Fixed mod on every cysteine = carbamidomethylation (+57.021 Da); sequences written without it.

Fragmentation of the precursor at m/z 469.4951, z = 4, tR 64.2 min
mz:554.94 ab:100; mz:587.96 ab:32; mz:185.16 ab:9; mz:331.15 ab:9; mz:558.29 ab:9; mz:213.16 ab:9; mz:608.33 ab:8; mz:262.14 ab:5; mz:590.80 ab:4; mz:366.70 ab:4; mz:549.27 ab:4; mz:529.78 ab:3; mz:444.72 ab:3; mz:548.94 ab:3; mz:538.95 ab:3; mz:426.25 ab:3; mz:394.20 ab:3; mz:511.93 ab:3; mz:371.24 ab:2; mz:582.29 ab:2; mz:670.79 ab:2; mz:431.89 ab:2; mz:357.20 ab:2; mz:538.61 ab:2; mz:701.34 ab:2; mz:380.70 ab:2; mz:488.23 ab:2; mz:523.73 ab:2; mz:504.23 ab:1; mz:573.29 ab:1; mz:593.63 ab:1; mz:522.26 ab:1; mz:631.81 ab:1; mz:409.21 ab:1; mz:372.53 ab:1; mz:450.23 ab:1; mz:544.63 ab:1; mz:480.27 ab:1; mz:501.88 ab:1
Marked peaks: 554.94 y15^3 | 587.96 y16^3 | 185.16 a2 | 558.29 y11^2 | 213.16 b2 | 262.14 y2 | 529.78 y10^2 | 444.72 y8^2 | 538.95 b15^3 M+1 | 394.20 y7^2 | 511.93 y14^3 | 538.61 b15^3 | 380.70 b6^2 | 488.23 y4 | 409.21 b7^2 | 372.53 y11^3
Call: IVERDFGGITNGKPEDK
Estimated confidence: 0.99
PTMs: none; Formula: C81H131N23O28; Explained intensity: 75%; Source protein: Complex I assembly factor ACAD9, mitochondrial (Acad9, Q8JZN5); Residues whose order the peaks leave open: R4-F6, G8-I9, N11-K13, P14-E15, D16-K17

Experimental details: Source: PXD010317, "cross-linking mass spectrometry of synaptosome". Origin (species): Mus musculus. The sample: run type: fraction series; strain: C57BL/6; material: hippocampus; extract: synaptosome fraction; treatment: DSSO cross-linking; fraction: SCX fraction 18. Peptides were produced with trypsin as the protease. The mass spectrometer used was LTQ Orbitrap Elite, with CID as the fragmentation method.